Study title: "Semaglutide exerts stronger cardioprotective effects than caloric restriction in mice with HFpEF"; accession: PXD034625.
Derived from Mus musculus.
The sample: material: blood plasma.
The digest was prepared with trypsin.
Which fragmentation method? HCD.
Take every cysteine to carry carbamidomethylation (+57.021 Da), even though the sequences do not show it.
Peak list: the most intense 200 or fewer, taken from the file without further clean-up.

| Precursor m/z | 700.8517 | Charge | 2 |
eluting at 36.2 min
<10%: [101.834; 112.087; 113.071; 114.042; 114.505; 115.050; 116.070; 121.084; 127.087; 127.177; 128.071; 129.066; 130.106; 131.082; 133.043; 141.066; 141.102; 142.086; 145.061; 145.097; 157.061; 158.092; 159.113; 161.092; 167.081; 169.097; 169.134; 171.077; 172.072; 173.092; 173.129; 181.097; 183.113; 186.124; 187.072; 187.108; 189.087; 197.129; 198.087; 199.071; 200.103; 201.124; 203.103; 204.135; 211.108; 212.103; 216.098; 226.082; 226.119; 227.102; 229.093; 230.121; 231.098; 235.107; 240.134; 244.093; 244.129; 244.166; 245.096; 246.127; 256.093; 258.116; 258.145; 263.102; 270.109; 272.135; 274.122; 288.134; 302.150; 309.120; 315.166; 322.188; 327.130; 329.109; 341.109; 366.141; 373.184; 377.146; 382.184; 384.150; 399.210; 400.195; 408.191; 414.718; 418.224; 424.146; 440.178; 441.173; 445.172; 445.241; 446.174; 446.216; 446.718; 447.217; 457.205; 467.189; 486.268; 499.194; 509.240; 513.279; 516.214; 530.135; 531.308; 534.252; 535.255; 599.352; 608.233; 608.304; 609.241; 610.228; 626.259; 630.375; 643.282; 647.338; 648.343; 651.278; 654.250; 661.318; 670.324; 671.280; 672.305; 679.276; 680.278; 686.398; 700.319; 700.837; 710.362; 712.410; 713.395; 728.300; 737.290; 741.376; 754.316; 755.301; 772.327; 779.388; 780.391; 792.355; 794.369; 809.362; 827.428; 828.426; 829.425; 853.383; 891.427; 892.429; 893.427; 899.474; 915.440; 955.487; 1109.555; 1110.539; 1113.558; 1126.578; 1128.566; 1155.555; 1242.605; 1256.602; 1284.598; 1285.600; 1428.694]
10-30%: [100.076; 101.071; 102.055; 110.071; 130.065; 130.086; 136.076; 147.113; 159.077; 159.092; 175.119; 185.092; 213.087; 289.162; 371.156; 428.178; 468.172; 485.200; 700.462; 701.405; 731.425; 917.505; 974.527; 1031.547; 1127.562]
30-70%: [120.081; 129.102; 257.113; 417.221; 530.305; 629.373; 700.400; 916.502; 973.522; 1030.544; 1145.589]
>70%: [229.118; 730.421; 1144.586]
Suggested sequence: (+26.02)-TENGGWTVIQNR 80%
Assignments: 175.119: y1 | 289.162: y2 | 417.221: y3 | 530.305: y4 | 629.373: y5 | 730.421: y6 | 916.502: y7 | 973.522: y8 | 1030.544: y9 | 1144.586: y10 | 128.071: b1 | 257.113: b2 | 371.156: b3 | 428.178: b4 | 485.200: b5 | 671.280: b6 | 772.327: b7 | 158.092: y1-NH3 | 272.135: y2-NH3 | 399.210: y3-H2O | 400.195: y3-NH3 | 513.279: y4-NH3 | 712.410: y6-H2O | 713.395: y6-NH3 | 899.474: y7-NH3 | 1126.578: y10-H2O | 1127.562: y10-NH3 | 1256.602: y11-NH3 | 467.189: b5-H2O | 468.172: b5-NH3 | 654.250: b6-NH3 | 754.316: b7-H2O | 755.301: b7-NH3 | 853.383: b8-H2O | 100.076: a1 | 229.118: a2 | 457.205: a5 | 643.282: a6 | 115.050: internal-GG | 172.072: internal-NG | 173.129: internal-TV-CO | 183.113: internal-TV-H2O | 201.124: internal-TV | 216.098: internal-EN-CO | 226.082: internal-EN-H2O | 229.093: internal-NGG | 244.093: internal-EN | 288.134: internal-WT | 101.071: imm. Q | 102.055: imm. E | 112.087: imm. R-NH3 | 159.092: imm. W | 230.121: a2 isotope | 258.116: b2 isotope | 418.224: y3 isotope | 531.308: y4 isotope | 630.375: y5 isotope | 731.425: y6 isotope | 917.505: y7 isotope | 974.527: y8 isotope | 1031.547: y9 isotope | 1128.566: y10-NH3 isotope | 1145.589: y10 isotope